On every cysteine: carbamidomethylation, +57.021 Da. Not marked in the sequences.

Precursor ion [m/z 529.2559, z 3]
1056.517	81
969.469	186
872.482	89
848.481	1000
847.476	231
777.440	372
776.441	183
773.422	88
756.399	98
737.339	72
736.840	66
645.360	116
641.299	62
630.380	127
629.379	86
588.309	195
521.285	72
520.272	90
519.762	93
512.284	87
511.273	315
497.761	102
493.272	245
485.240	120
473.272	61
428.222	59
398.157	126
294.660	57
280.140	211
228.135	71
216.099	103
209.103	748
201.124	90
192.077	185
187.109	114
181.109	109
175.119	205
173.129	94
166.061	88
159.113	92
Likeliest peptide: ISSQNSPDDHLSSAK, probability 0.90
Mods: none
Formula: C64H104N20O27
Calculated monoisotopic mass: 1584.7380 Da
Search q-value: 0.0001
Source protein: Cell division cycle-associated protein 2 isoform X1 (Cdca2, A0A9J7J9D0)
Residues: 234-248
Species: Cricetulus griseus
Neutral mass: 1584.746 Da
Residues whose order the peaks leave open: S3-N5, P7-S12, S13-K15
Fragment ions:
- 969.469: y9
- 485.240: y9²⁺
- 1056.517: y10
- 736.840: y14²⁺
- 201.124: b2
- 641.299: b12²⁺
- 173.129: a2
- 737.339: y14²⁺ iso1

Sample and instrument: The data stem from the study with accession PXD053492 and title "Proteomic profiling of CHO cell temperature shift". The sample under study is from Cricetulus griseus. Recorded for this sample: strain: CHO-K1 (monoclonal antibody producing); material: cells; medium: SFM-II; treatment: 37 °C (no shift). Enzyme: trypsin. Which instrument and fragmentation? Orbitrap Eclipse and HCD.